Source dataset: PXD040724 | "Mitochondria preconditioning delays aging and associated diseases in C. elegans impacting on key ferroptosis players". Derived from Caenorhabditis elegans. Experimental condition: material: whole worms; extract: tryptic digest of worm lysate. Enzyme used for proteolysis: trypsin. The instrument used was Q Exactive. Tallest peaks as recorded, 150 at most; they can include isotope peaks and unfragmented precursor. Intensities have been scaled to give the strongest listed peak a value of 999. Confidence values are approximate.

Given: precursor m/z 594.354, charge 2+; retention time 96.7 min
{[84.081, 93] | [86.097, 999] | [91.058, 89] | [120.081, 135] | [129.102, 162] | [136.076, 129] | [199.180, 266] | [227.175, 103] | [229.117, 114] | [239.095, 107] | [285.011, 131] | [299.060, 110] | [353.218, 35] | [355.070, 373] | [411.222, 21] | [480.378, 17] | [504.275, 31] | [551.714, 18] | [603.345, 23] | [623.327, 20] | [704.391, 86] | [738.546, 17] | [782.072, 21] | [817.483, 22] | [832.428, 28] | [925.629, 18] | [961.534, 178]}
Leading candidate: LLGSITVSEIR (0.99)
Modified residues: none
Explained intensity: 52%
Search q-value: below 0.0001
From protein: ubiquitinyl hydrolase 1 (usp-50, G5EBW2)
Location: 626-636
Species: Caenorhabditis elegans
Neutral mass: 1186.693 Da
Fragment matches: 504.275 y4, 603.345 y5, 704.391 y6, 817.483 y7, 961.534 y9, 227.175 b2, 353.218 b4-H2O, 199.180 a2, 86.097 imm(L/I)